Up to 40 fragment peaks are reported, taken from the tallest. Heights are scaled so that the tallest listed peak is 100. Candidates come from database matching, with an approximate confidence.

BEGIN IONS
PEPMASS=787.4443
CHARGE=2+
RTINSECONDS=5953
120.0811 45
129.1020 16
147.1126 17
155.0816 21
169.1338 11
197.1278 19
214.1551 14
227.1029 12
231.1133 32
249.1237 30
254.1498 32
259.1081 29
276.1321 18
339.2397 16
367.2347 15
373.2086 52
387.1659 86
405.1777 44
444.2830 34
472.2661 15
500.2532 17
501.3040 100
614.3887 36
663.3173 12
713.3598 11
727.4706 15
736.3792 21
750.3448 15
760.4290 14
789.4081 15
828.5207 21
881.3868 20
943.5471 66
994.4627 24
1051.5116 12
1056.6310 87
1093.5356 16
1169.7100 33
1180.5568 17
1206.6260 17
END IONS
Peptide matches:
#1 EFQIIDTLIGPSLK (0.99)
Theoretical neutral mass: 1572.8763 Da
Backbone bonds with an ion: 9 of 13
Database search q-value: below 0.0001
Observed mass: 1572.874 Da
Fragment annotation: 120.0811 = immonium F | 129.1020 = y1-H2O | 147.1126 = y1 | 155.0816 = int GP | 249.1237 = a2 | 259.1081 = b2-H2O | 276.1321 = int FQ | 387.1659 = b3-H2O | 405.1777 = b3 | 444.2830 = y4 | 500.2532 = b4-H2O | 501.3040 = y5 | 614.3887 = y6 | 727.4706 = y7 | 828.5207 = y8 | 943.5471 = y9 | 1056.6310 = y10 | 1169.7100 = y11
Probably co-isolated: HLVGGSANISDEIFGEFIVPEK (3+), giving 373.2086 = y3 | 736.3792 = b8 | 1051.5116 = b11 | 1180.5568 = b12

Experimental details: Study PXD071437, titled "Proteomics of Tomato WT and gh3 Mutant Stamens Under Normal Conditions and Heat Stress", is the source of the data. The sample analysed here came from Solanum lycopersicum. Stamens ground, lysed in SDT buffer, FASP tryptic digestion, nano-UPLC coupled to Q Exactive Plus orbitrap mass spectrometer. Digestion: trypsin.